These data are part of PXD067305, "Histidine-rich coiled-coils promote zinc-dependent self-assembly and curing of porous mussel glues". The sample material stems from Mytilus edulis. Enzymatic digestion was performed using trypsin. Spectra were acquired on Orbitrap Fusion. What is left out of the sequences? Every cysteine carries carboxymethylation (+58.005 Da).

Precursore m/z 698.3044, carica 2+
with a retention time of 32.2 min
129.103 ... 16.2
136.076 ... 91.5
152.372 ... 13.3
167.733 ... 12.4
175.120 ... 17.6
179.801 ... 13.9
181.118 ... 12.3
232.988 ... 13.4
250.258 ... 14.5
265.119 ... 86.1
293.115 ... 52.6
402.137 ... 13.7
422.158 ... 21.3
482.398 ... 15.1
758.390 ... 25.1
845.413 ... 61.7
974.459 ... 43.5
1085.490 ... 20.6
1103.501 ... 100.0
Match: YEEESE[Dehydrated]NASSLR (20%); alternatively YEEESENAS[Dehydrated]SLR (10%); alternatively YEEESENASS[Dehydrated]LR (10%)
Same sequence; the site is what is uncertain.
Annotation under the best match:
imm(Y): 136.076
y(1): 175.120
a(2): 265.119
b(2): 293.115
b(3): 422.158
y(7): 758.390
y(8): 845.413
y(9): 974.459
y(10)-H2O: 1085.490
y(10): 1103.501